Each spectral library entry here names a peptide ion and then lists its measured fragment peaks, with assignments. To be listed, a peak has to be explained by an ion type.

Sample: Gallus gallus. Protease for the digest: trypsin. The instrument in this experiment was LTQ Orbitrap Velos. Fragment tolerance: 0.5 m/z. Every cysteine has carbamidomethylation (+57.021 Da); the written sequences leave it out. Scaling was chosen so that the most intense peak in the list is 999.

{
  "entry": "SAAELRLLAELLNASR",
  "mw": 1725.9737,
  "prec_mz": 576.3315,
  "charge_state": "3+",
  "mz_values": [262.22,333.16,418.82,428.02,447.25,448.26,454.51,463.34,518.88,523.94,528.06,542.40,584.65,628.58,641.36,673.50,685.41,698.37,733.53,741.51,749.81,777.23,785.36,802.52,854.62,855.72,873.64,874.59,1054.74,1055.78],
  "intensity_values": [115,165,108,279,999,168,113,183,82,86,834,81,709,187,811,200,123,206,334,135,124,281,609,188,133,72,240,84,260,116],
  "ann": ["y2","y3","b8-H2O++","b8++","y4","y4 isotope","b9-H2O++ or b5-H2O","b9++","b10-H2O++","y14+++","b10++","y5-H2O","b11++","y11++ or b6","b12++","y6","y12++","b13++","b14++","b7","y13++","b15++","y14++","y7","b8","b8 isotope","y8","y8 isotope","b10","b10 isotope"]
}
Confidence in the match: secure, 99%